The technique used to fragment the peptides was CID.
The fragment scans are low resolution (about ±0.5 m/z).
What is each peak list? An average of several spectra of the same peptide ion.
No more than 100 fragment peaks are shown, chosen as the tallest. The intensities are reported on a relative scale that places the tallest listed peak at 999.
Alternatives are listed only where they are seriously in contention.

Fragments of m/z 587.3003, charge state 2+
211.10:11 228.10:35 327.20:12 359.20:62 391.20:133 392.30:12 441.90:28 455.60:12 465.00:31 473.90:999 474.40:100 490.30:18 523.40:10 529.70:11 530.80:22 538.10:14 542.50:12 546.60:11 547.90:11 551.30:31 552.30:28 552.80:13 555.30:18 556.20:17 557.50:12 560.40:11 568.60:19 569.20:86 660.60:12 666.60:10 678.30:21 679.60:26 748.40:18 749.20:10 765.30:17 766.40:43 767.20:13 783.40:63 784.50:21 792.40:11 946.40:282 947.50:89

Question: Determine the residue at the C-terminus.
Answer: Lysine, symbol K.

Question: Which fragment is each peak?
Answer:
- y3 +PM(ox)K, 391.20
- y6 +STV, 678.30
- y9 +PGN, 946.40
- y9²⁺, 473.90
- y10²⁺ +N, 530.80
- b2 +LN, 228.10
- b8, 783.40
- b8-NH3, 766.40
- y3 M+1, 392.30
- b8 M+1, 784.50
- y9 M+1, 947.50

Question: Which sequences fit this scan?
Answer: LNPGNSTVPM(ox)K (high)